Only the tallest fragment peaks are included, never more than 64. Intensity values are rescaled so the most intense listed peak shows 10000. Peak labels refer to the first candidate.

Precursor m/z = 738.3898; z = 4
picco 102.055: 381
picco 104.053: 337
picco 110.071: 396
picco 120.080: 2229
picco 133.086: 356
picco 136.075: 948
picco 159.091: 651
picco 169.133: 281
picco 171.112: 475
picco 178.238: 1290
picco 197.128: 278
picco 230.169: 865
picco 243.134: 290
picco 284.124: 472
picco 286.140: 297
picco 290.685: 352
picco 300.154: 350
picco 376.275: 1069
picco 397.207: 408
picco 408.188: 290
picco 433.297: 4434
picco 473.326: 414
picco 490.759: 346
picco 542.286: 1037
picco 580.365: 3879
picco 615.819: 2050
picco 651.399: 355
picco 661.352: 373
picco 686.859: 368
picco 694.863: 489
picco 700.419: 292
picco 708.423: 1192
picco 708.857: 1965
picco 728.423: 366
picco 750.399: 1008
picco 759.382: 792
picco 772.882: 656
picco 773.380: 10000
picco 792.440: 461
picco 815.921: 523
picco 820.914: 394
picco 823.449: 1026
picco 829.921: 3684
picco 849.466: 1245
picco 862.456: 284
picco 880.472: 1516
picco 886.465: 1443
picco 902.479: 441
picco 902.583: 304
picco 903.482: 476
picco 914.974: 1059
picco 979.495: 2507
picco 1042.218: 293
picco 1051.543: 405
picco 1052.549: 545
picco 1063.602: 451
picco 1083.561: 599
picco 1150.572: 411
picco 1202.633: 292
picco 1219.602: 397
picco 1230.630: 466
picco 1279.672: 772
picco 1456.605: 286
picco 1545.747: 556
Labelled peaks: [(376.28, "y1 +K[+229.1629]"), (433.30, "y2 +G"), (580.37, "y3 +F"), (290.69, "y3^2"), (651.40, "y4 +A"), (708.42, "y5 +G"), (823.45, "y6 +D"), (880.47, "y7 +G"), (728.42, "b4"), (1083.56, "b7 +PEE"), (542.29, "b7^2"), (1230.63, "b8 +F"), (615.82, "b8^2"), (708.86, "b9^2 +W"), (1545.75, "b10 +E"), (773.38, "b10^2"), (829.92, "b11^2 +I"), (886.47, "b12^2 +I"), (914.97, "b13^2 +G"), (979.50, "b14^2 +E"), (1150.57, "b18^2"), (862.46, "y7-H2O"), (820.91, "b11-H2O^2"), (1202.63, "a8"), (171.11, "internal IG"), (243.13, "internal EI"), (286.14, "internal LGD"), (300.15, "internal IGE"), (102.06, "immonium E"), (120.08, "immonium F"), (159.09, "immonium W"), (230.17, "cleaved tag")]
ID: [+229.1629]-RDLNPEEFWEIIGELGDGAFGK[+229.1629]
Reliability: high, 99%
Formula: C129[13C]8H206N30[15N]2O40; Precursor error: +0.8 ppm; Intensity explained: 74%; Backbone bonds with an ion: 16 of 21; From protein: non-specific serine/threonine protein kinase (SLK, A0ABI7VZE5); Measured neutral mass: 2949.530 Da; Order taken from the database: R1-N4, P5-E7

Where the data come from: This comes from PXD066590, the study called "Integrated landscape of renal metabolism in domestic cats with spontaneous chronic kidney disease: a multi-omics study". The sample comes from Felis catus. The sample: material: kidney medulla. Protease for the digest: trypsin. Instrument for these spectra: Orbitrap Fusion Lumos.